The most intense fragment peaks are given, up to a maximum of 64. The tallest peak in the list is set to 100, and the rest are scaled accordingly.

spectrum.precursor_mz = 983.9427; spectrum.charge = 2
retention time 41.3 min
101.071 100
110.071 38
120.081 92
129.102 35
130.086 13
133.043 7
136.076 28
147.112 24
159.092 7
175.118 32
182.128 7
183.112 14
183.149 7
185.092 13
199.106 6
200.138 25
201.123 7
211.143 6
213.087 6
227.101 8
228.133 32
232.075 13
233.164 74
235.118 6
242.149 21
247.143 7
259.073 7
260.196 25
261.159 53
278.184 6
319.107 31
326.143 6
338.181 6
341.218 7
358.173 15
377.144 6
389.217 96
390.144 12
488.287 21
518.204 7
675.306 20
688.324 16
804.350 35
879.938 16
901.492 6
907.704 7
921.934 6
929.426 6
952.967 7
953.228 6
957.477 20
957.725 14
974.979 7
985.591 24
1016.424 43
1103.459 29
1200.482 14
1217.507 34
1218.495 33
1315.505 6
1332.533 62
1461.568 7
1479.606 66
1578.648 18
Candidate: FLQVFN[+0.9840]NSPDESSYYR
Probability correct: 0.80
Close rivals: FLQVFNN[+0.9840]SPDESSYYR - 0.20
Observed mass: 1965.871 Da
Peak identities (top candidate): {"101.071": "imm. Q", "120.081": "imm. F", "136.076": "imm. Y", "175.118": "y1", "185.092": "int(SP)", "200.138": "int(QV-CO)", "213.087": "int(PD)", "228.133": "int(QV)", "233.164": "a2", "242.149": "int(LQ)", "247.143": "int(VF)", "261.159": "b2", "338.181": "y2", "341.218": "int(LQV)", "377.144": "int(FN[+0.9840]N)", "389.217": "b3", "488.287": "b4", "675.306": "y5", "804.350": "y6", "1016.424": "y8", "1103.459": "y9", "1200.482": "y10-NH3", "1217.507": "y10", "1315.505": "y11-NH3", "1332.533": "y11", "1461.568": "y12-H2O", "1479.606": "y12", "1578.648": "y13"}

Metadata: Material from Homo sapiens was analysed. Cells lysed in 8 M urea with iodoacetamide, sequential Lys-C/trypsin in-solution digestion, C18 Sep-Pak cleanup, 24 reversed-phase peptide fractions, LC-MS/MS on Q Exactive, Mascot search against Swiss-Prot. Conditions of this sample: run type: fraction series; strain: HCCLM3; material: cells; health: hepatocellular carcinoma; method: Q Exactive, data-dependent LC-MS/MS. The data were collected using HCD fragmentation.